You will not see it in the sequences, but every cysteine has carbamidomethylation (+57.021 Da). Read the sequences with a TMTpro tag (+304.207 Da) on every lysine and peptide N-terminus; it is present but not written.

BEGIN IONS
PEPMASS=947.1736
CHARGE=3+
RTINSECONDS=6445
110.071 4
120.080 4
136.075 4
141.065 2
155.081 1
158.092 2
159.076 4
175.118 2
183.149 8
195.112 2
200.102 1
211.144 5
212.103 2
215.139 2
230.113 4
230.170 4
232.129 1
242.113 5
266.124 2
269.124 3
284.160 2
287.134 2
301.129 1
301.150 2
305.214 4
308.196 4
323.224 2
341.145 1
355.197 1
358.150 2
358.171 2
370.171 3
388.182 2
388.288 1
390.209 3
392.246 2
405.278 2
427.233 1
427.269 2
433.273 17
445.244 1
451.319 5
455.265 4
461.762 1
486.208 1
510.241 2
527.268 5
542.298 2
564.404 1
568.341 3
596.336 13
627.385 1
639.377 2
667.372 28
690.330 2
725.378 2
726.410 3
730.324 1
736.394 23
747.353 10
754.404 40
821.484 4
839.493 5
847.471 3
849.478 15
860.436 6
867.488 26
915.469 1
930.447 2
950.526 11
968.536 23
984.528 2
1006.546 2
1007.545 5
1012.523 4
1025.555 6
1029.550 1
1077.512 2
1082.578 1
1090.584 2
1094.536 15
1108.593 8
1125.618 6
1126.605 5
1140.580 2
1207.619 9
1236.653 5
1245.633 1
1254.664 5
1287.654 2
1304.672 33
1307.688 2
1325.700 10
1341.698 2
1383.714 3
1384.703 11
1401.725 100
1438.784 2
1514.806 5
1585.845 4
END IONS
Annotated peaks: 110.07 -> imm H | 120.08 -> imm F | 136.08 -> imm Y | 141.07 -> internal-AS-H2O | 158.09 -> y1-NH3 | 159.08 -> internal-AS | 175.12 -> y1 | 183.15 -> internal-LP-CO | 195.11 -> internal-PP | 200.10 -> internal-QA | 211.14 -> internal-LP | 212.10 -> internal-TQ-H2O | 215.14 -> internal-LT | 230.11 -> internal-TQ | 266.12 -> internal-HQ | 269.12 -> internal-GTQ-H2O | 287.13 -> internal-GTQ | 301.13 -> internal-YH | 301.15 -> internal-TQA | 305.21 -> whole tag | 308.20 -> internal-LPP | 358.15 -> internal-GYH | 358.17 -> internal-GTQA | 388.18 -> internal-TGTQ | 390.21 -> y3 | 405.28 -> a1 | 433.27 -> b1 | 445.24 -> internal-PLFS | 455.27 -> internal-PPLF | 486.21 -> internal-GYHQ | 510.24 -> y4-NH3 | 527.27 -> y4 | 542.30 -> internal-PPLFS | 568.34 -> a2 | 596.34 -> b2 | 639.38 -> a3 | 667.37 -> b3 | 690.33 -> y5 | 726.41 -> a4 | 730.32 -> y6-NH3 | 736.39 -> b4-H2O | 747.35 -> y6 | 754.40 -> b4 | 839.49 -> a5 | 849.48 -> b5-H2O | 860.44 -> y7 | 867.49 -> b5 | 930.45 -> y8-NH3 | 950.53 -> b6-H2O | 968.54 -> b6 | 1007.55 -> b7-H2O | 1025.56 -> b7 | 1077.51 -> y9-NH3 | 1094.54 -> y9 | 1108.59 -> b8-H2O | 1126.61 -> b8 | 1207.62 -> y10 | 1236.65 -> b9-H2O | 1254.66 -> b9 | 1287.65 -> y11-NH3 | 1304.67 -> y11 | 1307.69 -> b10-H2O | 1325.70 -> b10 | 1383.71 -> y12-H2O | 1384.70 -> y12-NH3 | 1401.73 -> y12 | 1438.78 -> b11 | 1514.81 -> y13 | 1585.85 -> y14
Ranked matches:
1. QYASLTGTQALPPLFSLGYHQSR (confidence 99%)
PTMs: only the fixed ones | Formula: C123[13C]7H200N32[15N]2O37 | Theoretical neutral mass: 2838.4989 Da | Mass error: +0.0 ppm | Bonds covered: 20 of 22 | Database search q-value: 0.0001 | Organism: Mus musculus | Neutral mass: 2838.499 Da | Order not shown by the fragments: F15-S16, Q21-S22

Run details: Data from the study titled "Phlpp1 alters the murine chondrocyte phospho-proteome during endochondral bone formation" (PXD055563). Sample source (organism): Mus musculus. The sample: material: chondrocytes; extract: total protein (unenriched); fraction: 07. Digestion of the proteins employed trypsin. MS/MS acquired on Orbitrap Fusion Lumos.